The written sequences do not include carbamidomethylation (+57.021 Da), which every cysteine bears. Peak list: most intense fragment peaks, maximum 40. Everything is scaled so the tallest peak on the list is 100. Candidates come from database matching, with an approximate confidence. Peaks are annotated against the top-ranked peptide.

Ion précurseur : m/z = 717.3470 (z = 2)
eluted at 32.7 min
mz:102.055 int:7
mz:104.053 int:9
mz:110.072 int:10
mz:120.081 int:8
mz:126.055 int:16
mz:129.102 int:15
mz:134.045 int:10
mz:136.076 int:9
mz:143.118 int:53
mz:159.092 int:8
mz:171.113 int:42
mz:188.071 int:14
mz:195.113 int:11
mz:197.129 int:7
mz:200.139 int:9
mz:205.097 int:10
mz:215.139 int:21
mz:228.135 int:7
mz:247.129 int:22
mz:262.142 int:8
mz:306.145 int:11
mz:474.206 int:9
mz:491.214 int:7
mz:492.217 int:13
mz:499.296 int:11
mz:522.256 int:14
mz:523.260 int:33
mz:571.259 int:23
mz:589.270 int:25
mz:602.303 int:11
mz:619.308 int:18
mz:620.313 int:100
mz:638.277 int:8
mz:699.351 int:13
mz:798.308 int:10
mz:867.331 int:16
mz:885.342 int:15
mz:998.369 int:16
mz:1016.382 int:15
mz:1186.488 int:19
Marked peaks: 205.10 = y1, 306.15 = y2, 200.14 = b2, 102.06 = imm E, 159.09 = imm W
Shortlist: {"AKVDEGSDVLNTW": "toss-up"}
Observed mass: 1432.679 Da

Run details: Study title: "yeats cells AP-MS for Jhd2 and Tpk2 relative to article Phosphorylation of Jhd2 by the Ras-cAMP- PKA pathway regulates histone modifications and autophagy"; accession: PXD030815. Species: Saccharomyces cerevisiae. Sample conditions: material: affinity-purified protein complexes from cell lysate; medium: YPD rich medium; time: grown to OD600 1.0; extract: anti-FLAG or IgG bead affinity purification, on-bead trypsin digest. Enzyme: trypsin. Instrument = Q Exactive HF; fragmentation = HCD.